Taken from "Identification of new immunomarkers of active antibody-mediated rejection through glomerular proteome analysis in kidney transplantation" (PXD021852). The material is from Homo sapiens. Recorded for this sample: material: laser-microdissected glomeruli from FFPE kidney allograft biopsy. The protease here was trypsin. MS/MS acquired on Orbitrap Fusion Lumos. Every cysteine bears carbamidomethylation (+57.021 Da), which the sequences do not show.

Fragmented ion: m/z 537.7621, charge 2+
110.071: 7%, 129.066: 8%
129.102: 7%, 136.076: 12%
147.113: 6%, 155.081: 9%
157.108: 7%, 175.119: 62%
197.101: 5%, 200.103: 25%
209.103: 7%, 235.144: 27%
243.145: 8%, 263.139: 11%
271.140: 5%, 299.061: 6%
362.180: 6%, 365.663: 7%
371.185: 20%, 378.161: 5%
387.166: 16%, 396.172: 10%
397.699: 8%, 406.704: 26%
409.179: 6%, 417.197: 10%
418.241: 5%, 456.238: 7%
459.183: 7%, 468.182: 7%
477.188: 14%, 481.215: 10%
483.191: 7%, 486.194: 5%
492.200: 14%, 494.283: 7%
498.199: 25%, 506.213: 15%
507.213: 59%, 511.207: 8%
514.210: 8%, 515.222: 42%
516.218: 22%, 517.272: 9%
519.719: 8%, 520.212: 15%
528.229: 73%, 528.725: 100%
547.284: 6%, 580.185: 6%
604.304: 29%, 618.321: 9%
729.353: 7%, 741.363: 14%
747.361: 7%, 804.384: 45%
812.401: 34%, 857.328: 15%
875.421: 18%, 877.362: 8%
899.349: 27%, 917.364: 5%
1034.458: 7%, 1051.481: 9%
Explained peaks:
mz,ion
175.119,y1
418.241,y4
547.284,y5
618.321,y6
747.361,y7
804.384,y8
875.421,y9
129.066,b2
200.103,b3
271.140,b4
157.108,y1-H2O
729.353,y7-H2O
243.145,a4
Ranked matches:
* AGAAGT[+27.9949]AEATAR: good, 90%
Elemental formula: C42H71N15O18 | Share of listed intensity explained: 21% | Backbone bonds with an ion: 8 of 11 | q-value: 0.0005 | Protein: Basal cell adhesion molecule (BCAM, P50895) | Protein positions: 129-140